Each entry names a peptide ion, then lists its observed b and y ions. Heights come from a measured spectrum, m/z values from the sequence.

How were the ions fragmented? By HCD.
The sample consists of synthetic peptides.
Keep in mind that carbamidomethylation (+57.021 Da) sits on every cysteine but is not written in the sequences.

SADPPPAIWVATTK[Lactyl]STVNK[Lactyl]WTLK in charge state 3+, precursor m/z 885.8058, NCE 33
- 147.113:76 "y1"
- 159.076:62 "b2"
- 260.197:34 "y2"
- 274.103:69 "b3"
- 361.245:61 "y3"
- 547.324:42 "y4"
- 747.440:32 "y5"
- 749.383:100 "b8"
- 861.483:81 "y6"
- 935.462:27 "b9"
- 960.551:44 "y7"
- 1034.531:28 "b10"
- 1061.599:51 "y8"
- 1143.131:22 "y19++"
- 1148.631:99 "y9"
- 1191.657:32 "y20++"
- 1206.615:26 "b12"
- 1284.689:28 "y22++"
- 1348.747:46 "y10"
- 1621.880:27 "y13"

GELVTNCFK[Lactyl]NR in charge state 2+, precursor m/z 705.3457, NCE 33
- 175.119:66 "y1"
- 187.071:87 "b2"
- 289.162:19 "y2"
- 300.155:100 "b3"
- 399.224:7 "b4"
- 489.278:27 "y3"
- 636.346:41 "y4"

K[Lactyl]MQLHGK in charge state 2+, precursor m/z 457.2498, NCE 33
- 147.113:25 "y1"
- 204.134:53 "y2"
- 227.642:2 "y4++"
- 341.193:100 "y3"
- 384.197:1 "b6++"
- 454.277:63 "y4"
- 460.222:8 "b3"
- 710.365:1 "b5"
- 767.387:2 "b6"

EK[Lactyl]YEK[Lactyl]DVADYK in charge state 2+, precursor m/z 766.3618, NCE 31
- 147.113:48 "y1"
- 310.176:98 "y2"
- 330.166:93 "b2"
- 425.203:33 "y3"
- 455.729:3 "y7++"
- 493.229:39 "b3"
- 496.240:56 "y4"
- 520.251:1 "y8++"
- 595.309:32 "y5"
- 601.782:21 "y9++"
- 622.272:6 "b4"
- 710.336:49 "y6"
- 822.388:1 "b5"
- 910.452:58 "y7"
- 1039.494:53 "y8"
- 1202.558:100 "y9"
- 1222.547:1 "b9"
- 1402.674:3 "y10"